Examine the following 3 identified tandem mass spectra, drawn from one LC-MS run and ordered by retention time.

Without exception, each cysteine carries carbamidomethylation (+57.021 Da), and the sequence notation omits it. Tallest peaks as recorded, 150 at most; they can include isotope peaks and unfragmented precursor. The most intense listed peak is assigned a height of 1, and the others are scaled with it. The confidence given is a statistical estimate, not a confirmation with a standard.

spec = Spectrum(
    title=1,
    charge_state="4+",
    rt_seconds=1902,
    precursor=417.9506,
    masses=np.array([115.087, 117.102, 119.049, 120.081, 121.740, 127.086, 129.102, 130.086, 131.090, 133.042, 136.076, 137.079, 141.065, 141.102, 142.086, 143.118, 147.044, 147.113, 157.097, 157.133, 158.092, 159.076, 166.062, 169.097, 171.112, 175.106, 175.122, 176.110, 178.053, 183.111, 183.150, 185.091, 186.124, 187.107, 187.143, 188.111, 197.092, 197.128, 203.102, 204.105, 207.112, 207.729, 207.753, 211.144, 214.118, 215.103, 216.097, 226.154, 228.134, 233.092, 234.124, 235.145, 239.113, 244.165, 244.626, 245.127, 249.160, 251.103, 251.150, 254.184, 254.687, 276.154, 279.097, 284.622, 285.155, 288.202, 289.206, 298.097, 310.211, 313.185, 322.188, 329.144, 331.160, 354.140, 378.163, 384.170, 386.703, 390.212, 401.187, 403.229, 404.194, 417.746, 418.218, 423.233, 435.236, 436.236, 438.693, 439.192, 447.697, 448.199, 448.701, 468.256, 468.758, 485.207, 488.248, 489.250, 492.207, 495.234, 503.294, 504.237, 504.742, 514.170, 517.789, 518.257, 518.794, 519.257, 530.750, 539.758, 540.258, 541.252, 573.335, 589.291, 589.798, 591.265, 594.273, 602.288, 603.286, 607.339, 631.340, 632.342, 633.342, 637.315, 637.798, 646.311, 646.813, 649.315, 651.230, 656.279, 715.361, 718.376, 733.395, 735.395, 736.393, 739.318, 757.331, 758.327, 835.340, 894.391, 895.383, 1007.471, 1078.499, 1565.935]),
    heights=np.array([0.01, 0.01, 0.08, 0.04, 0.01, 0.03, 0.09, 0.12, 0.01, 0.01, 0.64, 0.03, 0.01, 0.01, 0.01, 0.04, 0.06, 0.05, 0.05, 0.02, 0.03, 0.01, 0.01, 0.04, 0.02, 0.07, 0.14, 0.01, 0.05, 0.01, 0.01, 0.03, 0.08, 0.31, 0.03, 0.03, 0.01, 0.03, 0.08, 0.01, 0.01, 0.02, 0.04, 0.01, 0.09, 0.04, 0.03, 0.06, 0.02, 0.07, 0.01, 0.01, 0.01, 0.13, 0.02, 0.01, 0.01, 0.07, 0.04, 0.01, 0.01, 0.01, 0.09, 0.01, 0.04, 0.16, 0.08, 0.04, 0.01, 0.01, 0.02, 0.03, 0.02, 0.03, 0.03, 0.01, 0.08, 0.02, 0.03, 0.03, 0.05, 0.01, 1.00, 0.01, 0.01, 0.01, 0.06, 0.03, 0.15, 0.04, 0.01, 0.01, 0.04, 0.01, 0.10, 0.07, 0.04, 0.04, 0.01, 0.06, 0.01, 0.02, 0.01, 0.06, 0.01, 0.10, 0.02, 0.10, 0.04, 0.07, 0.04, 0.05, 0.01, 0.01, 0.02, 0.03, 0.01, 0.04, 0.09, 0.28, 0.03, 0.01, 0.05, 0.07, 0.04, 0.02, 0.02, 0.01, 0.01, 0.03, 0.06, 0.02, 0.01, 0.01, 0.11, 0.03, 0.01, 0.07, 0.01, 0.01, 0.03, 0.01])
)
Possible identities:
1) YDVNVALHTDHCPK - 99%
PTMs: only the fixed ones | Molecular formula: C72H109N21O23S | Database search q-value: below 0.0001 | Source protein: Fructose-bisphosphate aldolase (RAM_46720, A0A9R0P7S0) | Measured neutral mass: 1667.773 Da
Fragment ions: y(1) at 147.113, y(2) at 244.165, y(3) at 404.194, y(4) at 541.252, y(5) at 656.279, y(6) at 757.331, y(7) at 894.391, y(7)^2+ at 447.697, y(8) at 1007.471, y(8)^2+ at 504.237, y(9) at 1078.499, y(9)^2+ at 539.758, y(10)^2+ at 589.291, y(11)^2+ at 646.311, b(2) at 279.097, b(3) at 378.163, b(4) at 492.207, y(1)-18 at 129.102, y(1)-17 at 130.086, y(2)-18 at 226.154, y(6)-18 at 739.318, y(7)-18^2+ at 438.693, y(8)-18^2+ at 495.234, y(9)-18^2+ at 530.750, y(11)-17^2+ at 637.798, a(2) at 251.103, internal NVA at 285.155, internal VNV at 313.185, internal ALH at 322.188, internal DVN at 329.144, internal HTD at 354.140, internal ALHT at 423.233, internal TDHC at 514.170, Imm-C(cam) at 133.042, Imm-Y at 136.076, y(1)-17 M+1 at 131.090, Imm-Y M+1 at 137.079, y(7)-18^2+ M+1 at 439.192, y(7)^2+ M+1 at 448.199, y(7)^2+ M+2 at 448.701, y(8)^2+ M+1 at 504.742, y(9)^2+ M+1 at 540.258, y(10)^2+ M+1 at 589.798, y(11)^2+ M+1 at 646.813, y(6) M+1 at 758.327

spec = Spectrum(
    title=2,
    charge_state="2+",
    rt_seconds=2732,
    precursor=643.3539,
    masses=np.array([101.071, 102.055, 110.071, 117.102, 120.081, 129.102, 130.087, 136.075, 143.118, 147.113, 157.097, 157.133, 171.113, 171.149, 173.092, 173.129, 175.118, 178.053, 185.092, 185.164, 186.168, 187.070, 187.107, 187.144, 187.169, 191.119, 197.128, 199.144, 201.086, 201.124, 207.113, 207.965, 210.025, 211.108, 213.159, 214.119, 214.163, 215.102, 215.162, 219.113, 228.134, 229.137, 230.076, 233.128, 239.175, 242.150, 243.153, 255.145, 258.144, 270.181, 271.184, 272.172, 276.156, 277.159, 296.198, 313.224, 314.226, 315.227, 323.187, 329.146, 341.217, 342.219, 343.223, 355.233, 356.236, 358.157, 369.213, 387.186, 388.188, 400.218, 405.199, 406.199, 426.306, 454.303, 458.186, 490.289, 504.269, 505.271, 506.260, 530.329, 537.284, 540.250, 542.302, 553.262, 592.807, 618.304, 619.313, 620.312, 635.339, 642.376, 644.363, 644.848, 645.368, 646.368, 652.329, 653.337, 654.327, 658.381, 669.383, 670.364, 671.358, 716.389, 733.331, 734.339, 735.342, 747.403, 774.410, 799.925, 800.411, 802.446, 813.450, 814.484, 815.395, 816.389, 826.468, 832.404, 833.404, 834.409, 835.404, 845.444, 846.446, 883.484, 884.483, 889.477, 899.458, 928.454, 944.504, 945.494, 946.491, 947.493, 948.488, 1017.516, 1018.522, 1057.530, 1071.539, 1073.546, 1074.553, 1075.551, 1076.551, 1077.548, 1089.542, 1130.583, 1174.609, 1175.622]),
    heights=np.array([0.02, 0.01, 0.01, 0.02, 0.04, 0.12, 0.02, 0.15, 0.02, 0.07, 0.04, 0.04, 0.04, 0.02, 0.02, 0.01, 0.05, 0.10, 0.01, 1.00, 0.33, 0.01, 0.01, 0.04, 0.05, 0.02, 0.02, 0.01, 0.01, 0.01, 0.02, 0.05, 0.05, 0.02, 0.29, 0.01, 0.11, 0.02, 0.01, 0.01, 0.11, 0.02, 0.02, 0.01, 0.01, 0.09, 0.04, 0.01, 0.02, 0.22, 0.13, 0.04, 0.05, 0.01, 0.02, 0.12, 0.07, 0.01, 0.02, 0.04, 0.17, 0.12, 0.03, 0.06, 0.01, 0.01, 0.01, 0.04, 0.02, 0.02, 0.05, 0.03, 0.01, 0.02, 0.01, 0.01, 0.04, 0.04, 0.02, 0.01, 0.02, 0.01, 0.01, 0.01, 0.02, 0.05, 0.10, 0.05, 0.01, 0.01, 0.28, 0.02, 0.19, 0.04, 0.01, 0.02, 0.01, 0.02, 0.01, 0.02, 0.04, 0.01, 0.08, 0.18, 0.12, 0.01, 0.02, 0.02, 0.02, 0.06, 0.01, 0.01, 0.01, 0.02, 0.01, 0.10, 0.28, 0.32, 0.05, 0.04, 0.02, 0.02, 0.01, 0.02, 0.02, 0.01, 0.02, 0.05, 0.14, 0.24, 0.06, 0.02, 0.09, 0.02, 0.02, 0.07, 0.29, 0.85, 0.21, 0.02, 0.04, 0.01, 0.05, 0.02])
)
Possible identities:
1) LVGAIVDNVEEK - 99%
PTMs: none | Molecular formula: C56H96N14O20 | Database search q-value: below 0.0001 | Source protein: Ribosomal silencing factor RsfS (rsfS, A0A9R0UBZ2) | Measured neutral mass: 1284.693 Da
Fragment ions: y(1) at 147.113, y(2) at 276.156, y(3) at 405.199, y(4) at 504.269, y(5) at 618.304, y(6) at 733.331, y(7) at 832.404, y(8) at 945.494, y(10) at 1073.546, y(10)^2+ at 537.284, b(2) at 213.159, b(3) at 270.181, b(4) at 341.217, b(5) at 454.303, y(1)-18 at 129.102, y(1)-17 at 130.087, y(2)-18 at 258.144, y(3)-18 at 387.186, y(8)-17 at 928.454, a(2) at 185.164, a(4) at 313.224, a(5) at 426.306, internal VGA at 228.134, internal GAI at 242.150, internal VDN at 329.146, internal DNVE at 458.186, Imm-E at 102.055, a(2) M+1 at 186.168, internal VGA M+1 at 229.137, internal GAI M+1 at 243.153, y(2) M+1 at 277.159, y(3)-18 M+1 at 388.188

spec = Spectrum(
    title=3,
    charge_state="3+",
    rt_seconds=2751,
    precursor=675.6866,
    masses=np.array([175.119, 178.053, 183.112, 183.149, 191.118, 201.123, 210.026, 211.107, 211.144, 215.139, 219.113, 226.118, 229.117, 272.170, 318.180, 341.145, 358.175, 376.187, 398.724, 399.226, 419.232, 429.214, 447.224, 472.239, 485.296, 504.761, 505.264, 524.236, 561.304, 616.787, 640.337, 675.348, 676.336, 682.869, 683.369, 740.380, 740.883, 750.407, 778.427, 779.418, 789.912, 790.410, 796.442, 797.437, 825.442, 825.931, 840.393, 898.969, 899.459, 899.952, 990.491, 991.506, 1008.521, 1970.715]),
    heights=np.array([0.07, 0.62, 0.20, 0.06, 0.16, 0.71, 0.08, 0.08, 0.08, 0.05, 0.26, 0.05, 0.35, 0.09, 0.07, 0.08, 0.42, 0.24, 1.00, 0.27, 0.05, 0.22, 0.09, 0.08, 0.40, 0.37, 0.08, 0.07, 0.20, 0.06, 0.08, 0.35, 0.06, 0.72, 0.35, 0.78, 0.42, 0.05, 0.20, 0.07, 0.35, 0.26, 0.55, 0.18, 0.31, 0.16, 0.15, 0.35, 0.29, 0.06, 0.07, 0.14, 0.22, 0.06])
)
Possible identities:
1) EVFAVDGSVIPDPVDGRPR - 99%
PTMs: none | Molecular formula: C89H141N25O29 | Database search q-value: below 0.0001 | Source protein: Iron ABC transporter ATPase (RAM_33510, A0A9R0P2R4) | Measured neutral mass: 2024.038 Da
Fragment ions: y(1) at 175.119, y(2) at 272.170, y(4) at 485.296, y(7) at 796.442, y(7)^2+ at 398.724, y(9) at 1008.521, y(9)^2+ at 504.761, y(10)^2+ at 561.304, y(13)^2+ at 682.869, y(14)^2+ at 740.380, y(15)^2+ at 789.912, y(16)^2+ at 825.442, y(17)^2+ at 898.969, b(2) at 229.117, b(3) at 376.187, b(4) at 447.224, y(7)-18 at 778.427, y(7)-17 at 779.418, y(9)-17 at 991.506, b(2)-18 at 211.107, b(3)-18 at 358.175, b(4)-18 at 429.214, a(2) at 201.123, internal IP-28 at 183.149, internal FA-28 at 191.118, internal IP at 211.144, internal FA at 219.113, internal VFA at 318.180, internal PDPVD at 524.236, y(7)^2+ M+1 at 399.226, y(9)^2+ M+1 at 505.264, y(13)^2+ M+1 at 683.369, y(14)^2+ M+1 at 740.883, y(15)^2+ M+1 at 790.410

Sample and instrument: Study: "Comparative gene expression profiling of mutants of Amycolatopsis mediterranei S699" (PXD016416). The sample was prepared from Amycolatopsis mediterranei S699. Experimental condition: material: cells. Digestion protease: trypsin. Instrument: Q Exactive.